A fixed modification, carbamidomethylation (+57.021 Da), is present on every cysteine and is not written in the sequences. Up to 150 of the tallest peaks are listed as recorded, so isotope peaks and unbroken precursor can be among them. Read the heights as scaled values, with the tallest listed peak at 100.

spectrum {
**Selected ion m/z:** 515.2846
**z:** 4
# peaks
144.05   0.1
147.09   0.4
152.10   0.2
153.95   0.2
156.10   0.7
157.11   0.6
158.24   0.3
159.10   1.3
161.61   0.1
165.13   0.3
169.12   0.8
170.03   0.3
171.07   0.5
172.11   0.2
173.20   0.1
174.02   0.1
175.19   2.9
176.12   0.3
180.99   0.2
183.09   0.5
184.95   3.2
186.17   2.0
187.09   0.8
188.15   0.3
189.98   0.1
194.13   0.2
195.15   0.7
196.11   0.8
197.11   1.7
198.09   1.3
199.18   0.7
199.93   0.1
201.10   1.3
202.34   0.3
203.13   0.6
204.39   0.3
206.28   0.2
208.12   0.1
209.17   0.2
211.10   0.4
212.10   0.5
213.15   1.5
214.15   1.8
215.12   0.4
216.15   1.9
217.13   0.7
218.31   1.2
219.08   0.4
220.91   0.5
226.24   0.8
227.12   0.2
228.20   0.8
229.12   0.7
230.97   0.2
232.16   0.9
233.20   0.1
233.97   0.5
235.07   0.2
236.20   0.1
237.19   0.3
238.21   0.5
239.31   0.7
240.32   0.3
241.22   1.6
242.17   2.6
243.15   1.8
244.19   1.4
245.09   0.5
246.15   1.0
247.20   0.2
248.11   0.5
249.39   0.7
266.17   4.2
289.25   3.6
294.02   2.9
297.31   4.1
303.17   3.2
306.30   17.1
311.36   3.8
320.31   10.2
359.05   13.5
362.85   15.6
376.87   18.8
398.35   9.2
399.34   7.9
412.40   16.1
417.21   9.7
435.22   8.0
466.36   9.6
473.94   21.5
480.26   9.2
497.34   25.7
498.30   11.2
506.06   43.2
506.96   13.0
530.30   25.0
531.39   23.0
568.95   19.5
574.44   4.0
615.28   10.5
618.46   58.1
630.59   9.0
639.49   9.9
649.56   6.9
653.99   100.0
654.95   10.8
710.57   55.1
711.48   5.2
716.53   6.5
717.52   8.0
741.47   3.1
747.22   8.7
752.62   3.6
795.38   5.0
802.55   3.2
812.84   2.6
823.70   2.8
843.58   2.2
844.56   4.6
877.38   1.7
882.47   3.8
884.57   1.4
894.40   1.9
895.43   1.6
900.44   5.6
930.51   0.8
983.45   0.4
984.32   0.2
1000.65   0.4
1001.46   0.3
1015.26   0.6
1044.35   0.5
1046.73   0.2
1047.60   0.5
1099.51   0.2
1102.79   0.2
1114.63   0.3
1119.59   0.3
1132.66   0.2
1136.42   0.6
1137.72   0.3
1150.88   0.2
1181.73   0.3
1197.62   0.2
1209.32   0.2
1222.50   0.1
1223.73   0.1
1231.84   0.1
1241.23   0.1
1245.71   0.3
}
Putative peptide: SKKPVVLAVNKVDNMEMR
Certainty: very high
Modified residues: none | Elemental formula: C88H156N26O26S2 | Error: -1.6 ppm | Share of listed intensity explained: 53% | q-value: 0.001 | Organism: Staphylococcus aureus | Neutral mass: 2057.109 Da | Order taken from the database: S1-K2, K3-V6, N10-V12, D13-N14
Peak identities: 175.19: y1, 289.25: y2-NH3, 306.30: y2, 320.31: b6++, 376.87: b7++, 398.35: y6++, 412.40: b8++, 417.21: y3-H2O, 435.22: y3, 473.94: y12+++, 568.95: y9++, 615.28: y16+++, 618.46: y10++, 639.49: b6, 653.99: y11++, 710.57: y12++, 747.22: b14++, 752.62: b7, 795.38: y6, 812.84: b15++, 823.70: b8

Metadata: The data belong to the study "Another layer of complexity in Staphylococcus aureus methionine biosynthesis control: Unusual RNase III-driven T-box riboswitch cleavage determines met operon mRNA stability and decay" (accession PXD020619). The sample comes from Staphylococcus aureus subsp. aureus str. Newman. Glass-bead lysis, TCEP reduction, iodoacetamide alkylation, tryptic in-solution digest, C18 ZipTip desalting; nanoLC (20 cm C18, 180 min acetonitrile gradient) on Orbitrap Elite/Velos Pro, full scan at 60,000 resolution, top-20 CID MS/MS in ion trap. Sample details: strain: Newman; material: cells; medium: chemically defined medium without methionine; treatment: methionine addition after methionine deprivation; dose: 10 mM methionine. Peptides were generated by digestion with trypsin. Fragment tolerance: 0.5 m/z.